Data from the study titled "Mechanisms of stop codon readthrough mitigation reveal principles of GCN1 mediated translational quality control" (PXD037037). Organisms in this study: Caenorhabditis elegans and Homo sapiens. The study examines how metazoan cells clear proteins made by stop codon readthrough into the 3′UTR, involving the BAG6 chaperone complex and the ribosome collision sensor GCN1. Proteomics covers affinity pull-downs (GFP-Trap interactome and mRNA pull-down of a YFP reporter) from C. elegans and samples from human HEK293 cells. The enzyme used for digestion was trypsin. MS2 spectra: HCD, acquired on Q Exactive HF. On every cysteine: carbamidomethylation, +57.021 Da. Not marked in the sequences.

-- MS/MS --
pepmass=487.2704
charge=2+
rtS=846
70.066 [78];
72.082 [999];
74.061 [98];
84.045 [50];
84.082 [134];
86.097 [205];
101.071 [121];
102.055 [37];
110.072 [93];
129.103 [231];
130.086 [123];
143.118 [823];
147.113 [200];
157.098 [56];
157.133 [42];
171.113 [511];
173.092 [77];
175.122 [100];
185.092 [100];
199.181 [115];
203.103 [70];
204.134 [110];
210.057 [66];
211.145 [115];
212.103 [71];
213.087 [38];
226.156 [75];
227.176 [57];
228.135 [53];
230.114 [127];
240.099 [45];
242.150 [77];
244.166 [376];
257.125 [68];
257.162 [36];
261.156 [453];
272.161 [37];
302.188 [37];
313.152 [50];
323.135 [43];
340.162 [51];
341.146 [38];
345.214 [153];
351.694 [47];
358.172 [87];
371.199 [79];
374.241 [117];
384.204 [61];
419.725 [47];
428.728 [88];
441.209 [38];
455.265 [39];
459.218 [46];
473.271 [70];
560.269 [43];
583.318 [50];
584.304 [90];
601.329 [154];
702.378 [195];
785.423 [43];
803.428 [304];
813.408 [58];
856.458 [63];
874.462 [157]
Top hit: VATTQQTPK 99%
Modifications: none
Theoretical neutral mass: 972.5240 Da
Precursor mass error: +2.3 ppm
Cleavages seen: 8 of 8
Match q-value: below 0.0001
Protein match: 26S proteasome non-ATPase regulatory subunit 2 (rpn-1, Q9GZH5)
Organism: Caenorhabditis elegans
Observed mass: 972.526 Da
Stretches of unproven order: none
Annotation: y(1) 147.11 | y(2) 244.17 | y(3) 345.21 | y(4) 473.27 | y(5) 601.33 | y(6) 702.38 | y(6)^2 351.69 | y(7) 803.43 | y(8) 874.46 | b(2) 171.11 | b(3) 272.16 | y(1)-H2O 129.10 | y(1)-NH3 130.09 | y(2)-H2O 226.16 | y(4)-H2O 455.27 | y(4)-H2O^2 228.14 | y(5)-H2O 583.32 | y(5)-NH3 584.30 | y(7)-H2O 785.42 | y(8)-H2O 856.46 | y(8)-H2O^2 428.73 | a(2) 143.12 | int(AT) 173.09 | int(TT-H2O) 185.09 | int(TT) 203.10 | int(TQ-H2O) 212.10 | int(TQ) 230.11 | int(QQ) 257.13 | int(TQQ-H2O) 340.16 | int(TQQ) 358.17 | int(TTQQ) 459.22 | imm(P) 70.07 | imm(V) 72.08 | imm(T) 74.06 | imm(Q-NH3) 84.05 | imm(K-NH3) 84.08 | imm(Q) 101.07